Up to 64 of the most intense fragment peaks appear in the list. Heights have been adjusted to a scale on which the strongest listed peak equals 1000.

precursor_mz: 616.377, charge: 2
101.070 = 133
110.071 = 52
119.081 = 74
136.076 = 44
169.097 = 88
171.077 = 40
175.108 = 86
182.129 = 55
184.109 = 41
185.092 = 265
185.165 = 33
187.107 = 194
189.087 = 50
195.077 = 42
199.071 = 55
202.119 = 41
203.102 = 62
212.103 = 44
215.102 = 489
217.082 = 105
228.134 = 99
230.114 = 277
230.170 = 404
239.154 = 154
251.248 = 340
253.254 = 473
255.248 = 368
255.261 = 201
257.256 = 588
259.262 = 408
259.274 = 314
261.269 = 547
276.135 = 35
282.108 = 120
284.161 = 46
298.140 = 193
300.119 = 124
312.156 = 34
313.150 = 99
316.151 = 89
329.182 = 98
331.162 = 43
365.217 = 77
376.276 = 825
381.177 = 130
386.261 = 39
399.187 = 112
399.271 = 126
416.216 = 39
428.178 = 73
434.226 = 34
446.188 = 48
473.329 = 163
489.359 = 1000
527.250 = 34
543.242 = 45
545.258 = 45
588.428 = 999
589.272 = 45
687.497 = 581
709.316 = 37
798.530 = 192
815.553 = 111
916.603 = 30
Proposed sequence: VDTTQVVLK(tmt)
Posterior probability: 99%
Next best: none found
PTMs: a TMT 6/10/11-plex tag on K9
Calculated mass: 1230.7386 Da
Matched intensity: 57%
Backbone bonds with an ion: 7 of 8
Protein: Septin 7 (MGAL_10B012631, A0A8B6EAT0)
Position in protein: 239-247
Neutral mass: 1230.739 Da
Order not shown by the fragments: V1-D2
Peak annotations: {"immonium Q": 101.070, "int. TT-CO": 175.108, "int. TT-H2O": 185.092, "a2+": 187.107, "int. DT-CO": 189.087, "int. DT-H2O": 199.071, "int. TQ-CO": 202.119, "int. TT": 203.102, "int. TQ-H2O": 212.103, "b2+": 215.102, "int. DT": 217.082, "int. QV": 228.134, "int. TQ": 230.114, "cleaved tag": 230.170, "b3-H2O+": 298.140, "int. TTQ-H2O": 313.150, "b3+": 316.151, "int. TQV": 329.182, "int. TTQ": 331.162, "y1+": 376.276, "b4-H2O+": 399.187, "int. DTTQ": 446.188, "y2+": 489.359, "b5-H2O+": 527.250, "b5+": 545.258, "y3+": 588.428, "y4+": 687.497, "y5-NH3+": 798.530, "y5+": 815.553, "y6+": 916.603}

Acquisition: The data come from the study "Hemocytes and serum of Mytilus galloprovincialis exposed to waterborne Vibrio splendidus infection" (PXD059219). The biological source of the sample is Mytilus galloprovincialis. Conditions of this sample: run type: fraction series; material: hemocytes; tmt mix: 5 control and 5 Vibrio splendidus infected pools; fraction: high pH fraction 3. Protease for the digest: trypsin. Data were collected on LTQ Orbitrap Elite.